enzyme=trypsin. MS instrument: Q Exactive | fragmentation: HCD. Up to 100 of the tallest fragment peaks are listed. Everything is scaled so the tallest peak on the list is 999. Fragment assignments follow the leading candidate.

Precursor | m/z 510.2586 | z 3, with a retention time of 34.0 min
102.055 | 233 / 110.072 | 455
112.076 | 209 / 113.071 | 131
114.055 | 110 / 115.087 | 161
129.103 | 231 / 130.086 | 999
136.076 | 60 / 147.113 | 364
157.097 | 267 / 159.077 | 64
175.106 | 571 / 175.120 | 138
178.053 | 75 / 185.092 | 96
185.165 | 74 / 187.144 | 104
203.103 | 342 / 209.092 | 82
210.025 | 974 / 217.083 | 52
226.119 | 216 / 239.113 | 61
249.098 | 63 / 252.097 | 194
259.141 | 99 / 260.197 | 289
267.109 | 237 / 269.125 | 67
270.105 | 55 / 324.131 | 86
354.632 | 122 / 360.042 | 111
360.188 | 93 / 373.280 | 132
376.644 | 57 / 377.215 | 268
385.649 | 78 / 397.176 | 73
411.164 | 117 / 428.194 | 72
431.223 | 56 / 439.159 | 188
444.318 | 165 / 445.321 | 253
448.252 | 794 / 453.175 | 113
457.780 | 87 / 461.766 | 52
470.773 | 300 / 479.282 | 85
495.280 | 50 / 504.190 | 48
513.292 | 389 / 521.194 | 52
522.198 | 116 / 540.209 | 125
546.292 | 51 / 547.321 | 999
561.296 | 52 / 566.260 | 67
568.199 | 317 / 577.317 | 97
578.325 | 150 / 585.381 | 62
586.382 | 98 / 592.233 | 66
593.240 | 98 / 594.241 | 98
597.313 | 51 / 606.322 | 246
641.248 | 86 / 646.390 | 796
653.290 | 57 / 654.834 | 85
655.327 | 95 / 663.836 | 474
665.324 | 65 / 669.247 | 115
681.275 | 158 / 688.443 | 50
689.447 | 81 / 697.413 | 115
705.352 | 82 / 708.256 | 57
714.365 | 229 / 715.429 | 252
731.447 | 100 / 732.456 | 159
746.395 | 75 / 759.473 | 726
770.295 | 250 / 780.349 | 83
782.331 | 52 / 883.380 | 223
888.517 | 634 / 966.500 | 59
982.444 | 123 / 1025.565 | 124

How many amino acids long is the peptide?
14 amino acid residues.

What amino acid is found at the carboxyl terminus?
Arginine (R)

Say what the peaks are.
y1 +R: 175.12
y3 +TT: 377.22
y4 +A: 448.25
y5 +V: 547.32
y6 +V: 646.39
y7 +I: 759.47
y8 +E: 888.52
y9 +H: 1025.57
y9^2+: 513.29
y11^2+ +GE: 606.32
y12^2+ +D: 663.84
y13^2+ +T: 714.37
b2 +TT: 203.10
b5 +DGE: 504.19
b6 +H: 641.25
b7 +E: 770.30
b7^2+: 385.65
b8 +I: 883.38
b9 +V: 982.44
y2-NH3: 259.14
y3-NH3: 360.19
y4-NH3: 431.22
y11-H2O^2+: 597.31
y12-H2O^2+: 654.83
y12-NH3^2+: 655.33
y13-H2O^2+: 705.35
b2-H2O: 185.09
b7-H2O^2+: 376.64
a2: 175.11
int TD: 217.08
int EH-CO: 239.11
int EH-H2O: 249.10
int EH: 267.11
int GEH: 324.13
int DGEH: 439.16
int GEHE: 453.18
immonium E: 102.06
immonium H: 110.07

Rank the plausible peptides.
TTDGEHEIVVATTR - almost certain

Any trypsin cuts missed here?
There are none.

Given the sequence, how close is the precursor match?
+0.7 ppm, based on a calculated m/z of 510.2582.